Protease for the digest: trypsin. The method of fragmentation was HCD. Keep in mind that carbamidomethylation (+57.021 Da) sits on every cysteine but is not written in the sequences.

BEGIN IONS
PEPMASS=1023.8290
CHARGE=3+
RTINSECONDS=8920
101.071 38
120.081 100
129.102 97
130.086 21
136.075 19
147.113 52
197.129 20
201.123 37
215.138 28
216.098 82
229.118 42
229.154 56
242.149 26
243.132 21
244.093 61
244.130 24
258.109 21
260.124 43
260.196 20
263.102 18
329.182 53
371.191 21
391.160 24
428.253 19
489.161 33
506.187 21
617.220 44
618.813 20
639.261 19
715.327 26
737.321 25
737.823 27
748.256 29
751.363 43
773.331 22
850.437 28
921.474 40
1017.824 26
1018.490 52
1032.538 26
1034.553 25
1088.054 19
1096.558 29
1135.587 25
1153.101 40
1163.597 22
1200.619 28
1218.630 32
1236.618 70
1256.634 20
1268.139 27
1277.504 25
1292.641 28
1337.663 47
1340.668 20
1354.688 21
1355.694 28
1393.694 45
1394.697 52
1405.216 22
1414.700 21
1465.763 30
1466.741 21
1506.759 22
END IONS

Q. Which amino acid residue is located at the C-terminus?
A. K (lysine).

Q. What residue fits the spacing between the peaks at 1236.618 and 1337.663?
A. Here the gap is 101.045, a match for threonine (T) with its residue mass of 101.048.

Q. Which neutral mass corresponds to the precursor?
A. Result 3068.465 Da; calc: (m/z − 1.00728) × 3.

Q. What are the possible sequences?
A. {"QDFDQMLQEIQEVKTPEELETFMLK": "99%"}

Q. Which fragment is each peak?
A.
ion	m/z
imm. F	120.08
y1-H2O	129.10
a2	216.10
y10	1236.62
b2	244.09
y1	147.11
y11	1337.66
b5-NH3	617.22
y6-NH3	751.36
EV internal	229.12
y19²⁺	1153.10
a1	101.07
EV-CO internal	201.12
b4-NH3	489.16
y20²⁺	1218.63
y12	1465.76
b6-NH3	748.26
y18²⁺	1096.56
EI-CO internal	215.14
precursor-H2O³⁺	1017.82
y17²⁺	1032.54
LQ internal	242.15
b3	391.16
EI internal	243.13
b4	506.19
y1-NH3	130.09
LQE internal	371.19
QE internal	258.11
y2	260.20
y10²⁺	618.81
y18-NH3²⁺	1088.05
DF internal	263.10

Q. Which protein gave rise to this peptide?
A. Proton-coupled zinc antiporter SLC30A9, mitochondrial (SLC30A9, Q6PML9), residues 509 to 533.